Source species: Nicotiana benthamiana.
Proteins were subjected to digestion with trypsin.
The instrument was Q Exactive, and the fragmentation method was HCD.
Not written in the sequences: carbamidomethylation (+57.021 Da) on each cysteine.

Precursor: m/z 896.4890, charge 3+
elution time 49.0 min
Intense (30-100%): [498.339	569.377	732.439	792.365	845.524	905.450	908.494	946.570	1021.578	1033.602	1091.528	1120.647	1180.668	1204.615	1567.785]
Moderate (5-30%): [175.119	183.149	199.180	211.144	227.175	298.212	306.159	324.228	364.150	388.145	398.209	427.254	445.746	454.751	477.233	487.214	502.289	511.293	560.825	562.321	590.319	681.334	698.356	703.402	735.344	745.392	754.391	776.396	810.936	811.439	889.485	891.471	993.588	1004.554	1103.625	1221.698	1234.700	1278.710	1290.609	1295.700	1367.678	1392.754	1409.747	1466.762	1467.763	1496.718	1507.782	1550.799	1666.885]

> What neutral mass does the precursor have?
2686.445 Da, obtained as 3 × (m/z − 1.00728).

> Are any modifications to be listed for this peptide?
The answer is no.

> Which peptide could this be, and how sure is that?
QENARVPIIVTGNDFSTLYAPLIR - 99%

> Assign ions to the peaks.
y1 175.119, internal-PI-CO 183.149, internal-II-CO 199.180, internal-PI 211.144, internal-II 227.175, internal-PII 324.228, internal-TGND 388.145, b7^2 398.209, b8-H2O^2 445.746, b8^2 454.751, y4 498.339, b9-H2O^2 502.289, b9^2 511.293, b10^2 560.825, y5 569.377, b6-NH3 681.334, b6 698.356, y6 732.439, b14-H2O^2 745.392, b14^2 754.391, y7 845.524, b8-NH3 891.471, b8 908.494, y8 946.570, a9 993.588, b9-NH3 1004.554, b9 1021.578, y9 1033.602, b10-NH3 1103.625, b10 1120.647, y10 1180.668, b11 1221.698, b12 1278.710, y11 1295.700, b13 1392.754, y12 1409.747, y13 1466.762, y13 isotope 1467.763, b14 1507.782, y15 1666.885

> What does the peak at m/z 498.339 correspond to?
m/z 498.339, ion y4, the last 4 residues (PLIR), charge 1+.

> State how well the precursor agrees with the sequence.
+0.3 ppm, based on a calculated m/z of 896.4887.